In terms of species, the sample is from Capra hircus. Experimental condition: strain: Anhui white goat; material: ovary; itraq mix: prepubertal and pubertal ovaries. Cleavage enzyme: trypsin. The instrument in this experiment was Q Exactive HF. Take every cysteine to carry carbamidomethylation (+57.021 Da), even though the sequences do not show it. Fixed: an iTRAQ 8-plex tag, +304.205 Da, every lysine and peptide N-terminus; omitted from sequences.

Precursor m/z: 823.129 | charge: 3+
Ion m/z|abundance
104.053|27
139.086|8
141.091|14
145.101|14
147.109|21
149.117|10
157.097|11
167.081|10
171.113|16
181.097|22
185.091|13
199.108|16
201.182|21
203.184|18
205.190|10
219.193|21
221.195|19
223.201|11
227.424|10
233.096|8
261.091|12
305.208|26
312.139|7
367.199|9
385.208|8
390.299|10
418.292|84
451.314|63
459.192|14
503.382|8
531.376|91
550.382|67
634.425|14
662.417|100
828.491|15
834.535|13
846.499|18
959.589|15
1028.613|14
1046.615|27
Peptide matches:
1. ILMPSLSPTMEEGNIVK [confident]
Modifications: only the fixed ones | Molecular formula: C95[13C]14H187N25[15N]2O32S2 | Calculated mass: 2466.3687 Da | Intensity explained: 78% | Bonds covered: 9 of 16 | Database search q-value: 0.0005 | Protein match: Dihydrolipoamide acetyltransferase component of pyruvate dehydrogenase complex (PDHX, A0A452EFT1) | Organism: Capra hircus | Precursor neutral mass: 2466.365 Da
Explained peaks: 451.314: y1, 550.382: y2, 834.535: y5, 418.292: b1, 531.376: b2, 662.417: b3, 846.499: b5, 959.589: b6, 1046.615: b7, 828.491: b5-H2O, 1028.613: b7-H2O, 390.299: a1, 503.382: a2, 634.425: a3, 157.097: int(PS-CO), 167.081: int(PS-H2O), 171.113: int(PT-CO), 181.097: int(PT-H2O), 185.091: int(PS), 199.108: int(PT), 233.096: int(TM), 261.091: int(ME), 385.208: int(PSLS), 104.053: Imm-M, 305.208: whole tag